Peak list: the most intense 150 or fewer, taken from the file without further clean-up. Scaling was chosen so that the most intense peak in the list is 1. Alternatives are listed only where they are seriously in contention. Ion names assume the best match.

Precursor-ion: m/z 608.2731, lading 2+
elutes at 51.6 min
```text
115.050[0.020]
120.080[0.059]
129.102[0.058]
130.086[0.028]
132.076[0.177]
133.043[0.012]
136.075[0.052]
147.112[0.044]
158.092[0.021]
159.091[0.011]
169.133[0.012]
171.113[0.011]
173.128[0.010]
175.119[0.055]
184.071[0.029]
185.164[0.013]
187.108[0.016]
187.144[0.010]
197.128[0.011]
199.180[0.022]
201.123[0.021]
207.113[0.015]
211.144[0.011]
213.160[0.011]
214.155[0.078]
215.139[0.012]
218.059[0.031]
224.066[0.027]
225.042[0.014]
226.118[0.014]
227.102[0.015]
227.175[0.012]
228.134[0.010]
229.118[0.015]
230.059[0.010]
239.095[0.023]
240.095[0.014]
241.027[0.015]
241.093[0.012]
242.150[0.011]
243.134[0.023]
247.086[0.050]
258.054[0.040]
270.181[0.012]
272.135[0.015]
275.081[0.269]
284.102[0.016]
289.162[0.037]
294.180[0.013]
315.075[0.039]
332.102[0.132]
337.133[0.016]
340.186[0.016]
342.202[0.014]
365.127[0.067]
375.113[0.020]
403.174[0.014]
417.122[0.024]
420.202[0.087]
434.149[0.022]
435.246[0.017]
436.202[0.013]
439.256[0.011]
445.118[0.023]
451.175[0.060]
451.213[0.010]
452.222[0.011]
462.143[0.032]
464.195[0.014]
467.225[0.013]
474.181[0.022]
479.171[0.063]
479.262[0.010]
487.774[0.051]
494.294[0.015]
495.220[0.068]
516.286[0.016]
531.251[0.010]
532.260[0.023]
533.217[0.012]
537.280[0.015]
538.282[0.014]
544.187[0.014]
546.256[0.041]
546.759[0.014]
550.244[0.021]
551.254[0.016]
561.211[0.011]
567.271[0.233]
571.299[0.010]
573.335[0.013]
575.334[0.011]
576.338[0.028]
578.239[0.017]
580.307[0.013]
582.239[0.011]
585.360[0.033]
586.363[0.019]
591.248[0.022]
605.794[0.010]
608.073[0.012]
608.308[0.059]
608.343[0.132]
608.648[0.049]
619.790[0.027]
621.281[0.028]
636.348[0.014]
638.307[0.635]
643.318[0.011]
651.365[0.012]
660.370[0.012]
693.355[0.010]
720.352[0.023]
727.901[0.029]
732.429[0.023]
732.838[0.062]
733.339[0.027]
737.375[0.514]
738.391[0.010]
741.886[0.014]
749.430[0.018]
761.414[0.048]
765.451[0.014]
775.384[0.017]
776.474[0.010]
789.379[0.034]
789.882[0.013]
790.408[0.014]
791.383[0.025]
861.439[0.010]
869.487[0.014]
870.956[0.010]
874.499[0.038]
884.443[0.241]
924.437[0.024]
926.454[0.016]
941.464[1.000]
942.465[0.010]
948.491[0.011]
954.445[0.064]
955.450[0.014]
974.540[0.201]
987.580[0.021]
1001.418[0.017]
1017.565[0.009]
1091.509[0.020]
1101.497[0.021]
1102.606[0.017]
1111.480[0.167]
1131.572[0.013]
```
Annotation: {"175.119": "y1 +R", "289.162": "y2 +N", "420.202": "y3 +M", "567.271": "y4 +F", "638.307": "y5 +A", "737.375": "y6 +V", "884.443": "y7 +F", "941.464": "y8 +G", "1101.497": "y9 +C[Carbamidomethyl]", "551.254": "y9(2+)", "275.081": "b2 +NC[Carbamidomethyl]", "332.102": "b3 +G", "479.171": "b4 +F", "578.239": "b5 +V", "158.092": "y1-NH3", "272.135": "y2-NH3", "403.174": "y3-NH3", "550.244": "y4-NH3", "621.281": "y5-NH3", "720.352": "y6-NH3", "924.437": "y8-NH3", "258.054": "b2-NH3", "315.075": "b3-NH3", "462.143": "b4-NH3", "561.211": "b5-NH3", "247.086": "a2", "451.175": "a4", "171.113": "VA internal", "218.059": "C[Carbamidomethyl]G internal", "365.127": "C[Carbamidomethyl]GF internal", "464.195": "C[Carbamidomethyl]GFV internal", "120.080": "imm F", "133.043": "imm C(cam)", "942.465": "y8 isotope"}
Candidate peptides: {"NC[Carbamidomethyl]GFVAFMNR": "99%"}
Mods: carbamidomethylation on C2
Chemical formula: C52H78N16O14S2
Share of listed intensity explained: 57%
Cleavages seen: 9 of 9
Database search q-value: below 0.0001
From protein: U2 snRNP-associated SURP motif-containing protein (U2SURP, O15042)
Stretches of unproven order: none
Probable second peptide in the scan: VREWYGYHFPELVK/3 at m/z 608.31, with y1 147.112, b4 571.299, y5 585.360, y6 732.429, b6 791.383, y7 869.487, b7 954.445, b8 1091.509

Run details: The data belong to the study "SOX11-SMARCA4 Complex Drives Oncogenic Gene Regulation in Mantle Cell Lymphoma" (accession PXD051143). Sampled organism(s): Homo sapiens. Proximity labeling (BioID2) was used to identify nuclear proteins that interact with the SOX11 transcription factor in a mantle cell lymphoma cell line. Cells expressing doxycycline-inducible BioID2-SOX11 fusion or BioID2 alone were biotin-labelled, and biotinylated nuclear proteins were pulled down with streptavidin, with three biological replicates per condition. Experimental condition: strain: JVM2; material: nuclear protein extract; genotype: BioID2-SOX11 fusion; treatment: doxycycline 0.1 ug/mL and biotin 50 uM; time: 24 h; extract: streptavidin pull-down of biotinylated proteins. Protease for the digest: trypsin. For these measurements the instrument was Orbitrap Fusion Lumos and fragmentation was done by HCD.